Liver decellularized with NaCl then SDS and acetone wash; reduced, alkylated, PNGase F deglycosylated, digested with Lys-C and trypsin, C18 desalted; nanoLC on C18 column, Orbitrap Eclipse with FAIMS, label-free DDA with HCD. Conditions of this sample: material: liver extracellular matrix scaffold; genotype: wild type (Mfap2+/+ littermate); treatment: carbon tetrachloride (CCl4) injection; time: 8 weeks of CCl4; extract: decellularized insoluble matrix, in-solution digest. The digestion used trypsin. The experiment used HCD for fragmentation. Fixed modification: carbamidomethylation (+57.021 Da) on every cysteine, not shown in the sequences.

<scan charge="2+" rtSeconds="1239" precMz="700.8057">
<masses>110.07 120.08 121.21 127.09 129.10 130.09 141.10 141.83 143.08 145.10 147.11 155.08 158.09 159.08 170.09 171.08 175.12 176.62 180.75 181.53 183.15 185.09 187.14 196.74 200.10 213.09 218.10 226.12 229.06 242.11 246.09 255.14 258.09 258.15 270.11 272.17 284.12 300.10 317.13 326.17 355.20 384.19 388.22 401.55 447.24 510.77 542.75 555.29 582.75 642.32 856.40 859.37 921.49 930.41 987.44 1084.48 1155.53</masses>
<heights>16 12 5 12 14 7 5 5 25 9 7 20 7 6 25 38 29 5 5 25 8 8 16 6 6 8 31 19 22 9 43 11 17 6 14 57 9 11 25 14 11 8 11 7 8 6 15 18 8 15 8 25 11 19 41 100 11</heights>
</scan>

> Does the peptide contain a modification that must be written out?
Negative.

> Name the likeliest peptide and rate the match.
1) NMAPGAGCSPGEPR (prob. 99%)

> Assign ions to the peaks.
y_1 at 175.12, y_2 at 272.17, y_5 at 555.29, y_6 at 642.32, y_8 at 859.37, y_9 at 930.41, y_10 at 987.44, y_11 at 1084.48, y_11++ at 542.75, b_2 at 246.09, b_3 at 317.13, y_1-NH3 at 158.09, y_2-NH3 at 255.14, y_3-NH3 at 384.19, b_2-NH3 at 229.06, b_3-NH3 at 300.10, a_2 at 218.10, int. PG-CO at 127.09, int. PG at 155.08, int. SP at 185.09, int. APG at 226.12, int. SPG at 242.11, int. PGE at 284.12

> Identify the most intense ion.
The peak at m/z 1084.48 belongs to y_11, i.e. the last 11 residues (PGAGCSPGEPR), charge 1+.

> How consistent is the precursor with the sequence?
Error in ppm: -0.3 (calculated m/z 700.8059).

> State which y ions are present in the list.
y1, y2, y5, y6, y8, y9, y10 and y11.

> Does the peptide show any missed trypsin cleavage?
None.